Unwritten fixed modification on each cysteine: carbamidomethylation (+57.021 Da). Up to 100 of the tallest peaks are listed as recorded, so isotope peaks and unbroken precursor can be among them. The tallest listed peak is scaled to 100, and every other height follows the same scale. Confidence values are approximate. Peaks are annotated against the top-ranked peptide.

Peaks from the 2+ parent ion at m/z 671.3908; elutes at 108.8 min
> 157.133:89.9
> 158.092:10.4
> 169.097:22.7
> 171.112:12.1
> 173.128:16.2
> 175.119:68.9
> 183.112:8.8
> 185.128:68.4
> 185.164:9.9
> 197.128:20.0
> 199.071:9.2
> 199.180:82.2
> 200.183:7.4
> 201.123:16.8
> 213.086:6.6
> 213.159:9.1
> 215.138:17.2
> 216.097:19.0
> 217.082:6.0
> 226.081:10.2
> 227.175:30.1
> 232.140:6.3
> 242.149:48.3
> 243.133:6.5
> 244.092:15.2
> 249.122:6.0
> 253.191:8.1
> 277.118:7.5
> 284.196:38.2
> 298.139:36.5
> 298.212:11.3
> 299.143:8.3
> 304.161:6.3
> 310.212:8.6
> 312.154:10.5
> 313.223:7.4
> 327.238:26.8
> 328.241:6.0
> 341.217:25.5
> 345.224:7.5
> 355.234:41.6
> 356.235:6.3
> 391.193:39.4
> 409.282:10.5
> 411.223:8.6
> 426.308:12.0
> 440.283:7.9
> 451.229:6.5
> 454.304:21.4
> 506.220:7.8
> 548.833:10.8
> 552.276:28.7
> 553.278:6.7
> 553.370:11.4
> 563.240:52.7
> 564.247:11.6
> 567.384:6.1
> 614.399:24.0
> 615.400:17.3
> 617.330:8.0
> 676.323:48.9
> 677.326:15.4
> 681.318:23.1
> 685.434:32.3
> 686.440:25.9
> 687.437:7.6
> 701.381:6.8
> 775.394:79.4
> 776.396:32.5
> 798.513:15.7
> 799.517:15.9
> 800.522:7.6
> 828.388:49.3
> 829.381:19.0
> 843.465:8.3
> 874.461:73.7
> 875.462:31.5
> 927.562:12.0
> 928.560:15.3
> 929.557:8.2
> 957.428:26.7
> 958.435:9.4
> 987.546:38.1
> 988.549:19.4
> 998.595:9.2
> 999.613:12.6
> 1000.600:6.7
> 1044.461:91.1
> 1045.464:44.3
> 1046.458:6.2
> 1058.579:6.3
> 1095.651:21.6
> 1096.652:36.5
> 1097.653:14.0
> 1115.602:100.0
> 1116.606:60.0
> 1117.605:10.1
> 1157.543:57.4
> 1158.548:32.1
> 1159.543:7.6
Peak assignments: [(175.119, "y1 +R"), (391.193, "y3 +TD"), (506.220, "y4 +D"), (563.240, "y5 +G"), (676.323, "y6 +L"), (775.394, "y7 +V"), (874.461, "y8 +V"), (987.546, "y9 +L"), (1058.579, "y10 +A"), (1115.602, "y11 +G"), (227.175, "b2 +LI"), (284.196, "b3 +G"), (355.234, "b4 +A"), (567.384, "b6 +LV"), (158.092, "y1-17"), (199.180, "a2"), (327.238, "a4"), (242.149, "int IGA"), (341.217, "int GALV"), (200.183, "a2+i"), (328.241, "a4+i"), (356.235, "b4+i"), (564.247, "y5+i"), (677.326, "y6+i"), (776.396, "y7+i"), (875.462, "y8+i"), (988.549, "y9+i"), (1116.606, "y11+i"), (1117.605, "y11+2i")]
Proposed peptides:
#1 LIGALVVLGDTDR | 99%
Modified residues: none
Molecular formula: C59H104N16O19
Calculated monoisotopic mass: 1340.7664 Da
Bonds covered: 10 of 12
Precursor neutral mass: 1340.767 Da
Stretches of unproven order: T11-D12
Probable co-eluting peptide: NEPAEIAGLVLGR (2+, m/z 669.87): y2 232.140, b2 244.092, y3 345.224, y6 614.399, y7 685.434, y8 798.513, y9 927.562, y10 998.595, y11 1095.651

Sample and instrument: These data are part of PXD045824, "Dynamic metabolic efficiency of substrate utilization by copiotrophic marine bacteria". Species in the dataset: Alteromonas macleodii and Ruegeria pomeroyi DSS-3. Protein extracts, tryptic digest; trap and C18 Reprosil-Gold nanoLC column, 190 min formic acid/acetonitrile gradient; Orbitrap Fusion, orbitrap MS1 at 240000 resolution, data-dependent ion-trap MS/MS, label-free. The sample: strain: DSS-3; material: cells; medium: acetate. Protease for the digest: trypsin. The mass spectrometer used for acquisition was Orbitrap Fusion.